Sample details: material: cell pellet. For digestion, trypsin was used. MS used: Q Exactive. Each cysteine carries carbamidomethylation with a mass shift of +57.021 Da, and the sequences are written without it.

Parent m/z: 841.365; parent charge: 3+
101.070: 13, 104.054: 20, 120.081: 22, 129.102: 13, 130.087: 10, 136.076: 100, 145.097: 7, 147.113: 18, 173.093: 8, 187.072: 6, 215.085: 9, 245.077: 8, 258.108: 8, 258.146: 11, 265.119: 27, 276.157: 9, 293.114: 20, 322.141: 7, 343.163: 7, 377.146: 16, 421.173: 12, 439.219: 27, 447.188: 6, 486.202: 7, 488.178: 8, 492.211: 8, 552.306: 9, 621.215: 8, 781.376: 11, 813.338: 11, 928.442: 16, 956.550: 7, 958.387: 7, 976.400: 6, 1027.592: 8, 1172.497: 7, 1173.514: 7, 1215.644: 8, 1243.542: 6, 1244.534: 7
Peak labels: y1 +K at 147.113; y2 +E at 276.157; y3 +Y at 439.219; y4 +I at 552.306; y6 +ND at 781.376; y7 +F at 928.442; y9 +DE at 1172.497; y10 +A at 1243.542; b2 +YE at 293.114; b3 +Q at 421.173; b4 +A at 492.211; b7 +YTG at 813.338; b8 +Y at 976.400; y1-H2O at 129.102; y1-NH3 at 130.087; y2-H2O at 258.146; b8-H2O at 958.387; a2 at 265.119; internal TA-CO at 145.097; internal TA at 173.093; internal AD at 187.072; internal DE at 245.077; internal EQ at 258.108; internal YTG at 322.141; internal NDI at 343.163; internal FND at 377.146; imm(Q) at 101.070; imm(M) at 104.054; imm(F) at 120.081; imm(Y) at 136.076
Proposed peptide: YEQAYTGYMTAADEFNDIYEK
Conf.: 99%
Modified residues: none | Elemental formula: C113H156N24O40S | Theoretical neutral mass: 2521.0631 Da | Measured neutral mass: 2521.073 Da | Order not shown by the fragments: Y1-E2, Y5-G7, M9-A11, D13-E14, N16-D17